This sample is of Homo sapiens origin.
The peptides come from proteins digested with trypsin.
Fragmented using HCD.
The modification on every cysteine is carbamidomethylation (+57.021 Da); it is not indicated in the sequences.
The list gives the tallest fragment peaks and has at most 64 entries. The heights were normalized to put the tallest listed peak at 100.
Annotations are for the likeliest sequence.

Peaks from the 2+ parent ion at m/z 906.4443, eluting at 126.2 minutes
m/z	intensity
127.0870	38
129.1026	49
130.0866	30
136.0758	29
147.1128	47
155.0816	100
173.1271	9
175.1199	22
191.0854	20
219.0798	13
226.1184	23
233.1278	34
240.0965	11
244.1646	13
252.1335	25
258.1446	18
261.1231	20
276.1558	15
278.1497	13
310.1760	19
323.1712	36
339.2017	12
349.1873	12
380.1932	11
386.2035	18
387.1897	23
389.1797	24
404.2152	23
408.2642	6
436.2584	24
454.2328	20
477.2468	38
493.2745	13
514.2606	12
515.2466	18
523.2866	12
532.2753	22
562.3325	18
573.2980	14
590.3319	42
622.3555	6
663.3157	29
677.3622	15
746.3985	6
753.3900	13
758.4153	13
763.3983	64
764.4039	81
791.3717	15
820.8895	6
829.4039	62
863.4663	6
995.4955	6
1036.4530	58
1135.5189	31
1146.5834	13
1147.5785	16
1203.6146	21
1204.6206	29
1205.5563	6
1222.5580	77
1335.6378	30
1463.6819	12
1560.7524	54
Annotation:
  127.0870 a2
  129.1026 y1-H2O
  130.0866 y1-NH3
  147.1128 y1
  155.0816 b2
  226.1184 internal PQ
  252.1335 b3
  258.1446 y2-H2O
  276.1558 y2
  323.1712 internal PPQ
  339.2017 internal PQL
  349.1873 b4
  380.1932 internal GPPQ
  386.2035 y3-H2O
  387.1897 y3-NH3
  404.2152 y3
  436.2584 internal PPQL
  477.2468 b5
  514.2606 y4-H2O
  515.2466 y4-NH3
  523.2866 internal PPQLS
  532.2753 y4
  562.3325 a6
  573.2980 b6-NH3
  590.3319 b6
  622.3555 internal PPQLSV
  663.3157 y5
  677.3622 b7
  758.4153 b8-H2O
  791.3717 y6
  820.8895 y14-NH3++
  829.4039 y14++
  1036.4530 y8
  1135.5189 y9
  1222.5580 y10
  1335.6378 y11
  1463.6819 y12
  1560.7524 y13
Proposed peptide: PGPPQLSVMNQMQQEK (prob. 99%)
Monoisotopic mass: 1810.8706 Da; Mass error: +1.9 ppm; Explained intensity: 67%; Backbone bonds with an ion: 13 of 15; Measured neutral mass: 1810.874 Da